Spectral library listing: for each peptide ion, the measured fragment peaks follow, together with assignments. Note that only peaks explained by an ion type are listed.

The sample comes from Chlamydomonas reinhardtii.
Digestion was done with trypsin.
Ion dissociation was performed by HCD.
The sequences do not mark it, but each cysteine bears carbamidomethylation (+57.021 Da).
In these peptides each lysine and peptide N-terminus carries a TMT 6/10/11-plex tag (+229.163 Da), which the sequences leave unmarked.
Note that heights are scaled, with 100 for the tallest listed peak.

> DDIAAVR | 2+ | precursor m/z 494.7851
112.09	8	R-NH3 immonium
143.12	6	int(AV-CO)
157.11	3	y1-H2O
158.09	24	y1-NH3
171.11	5	int(AV)
175.12	100	y1
185.13	2	int(IA)
201.12	2	int(DI-CO)
229.12	2	int(DI)
230.17	14	whole tag
242.15	2	int(AAV)
256.16	4	int(IAA)
257.16	14	y2-NH3
274.19	4	y2
300.15	5	int(DIA)
328.20	7	y3-NH3
345.20	15	b1
345.22	4	y3
371.19	5	int(DIAA)
399.23	3	y4-NH3
416.26	7	y4
460.22	66	b2
485.78	3	p-H2O++
512.32	2	y5-NH3
529.34	57	y5
545.31	5	a3
573.31	41	b3
616.35	9	a4
627.34	2	y6-NH3
644.34	75	b4
687.38	13	a5
715.38	82	b5
Match probability: 99%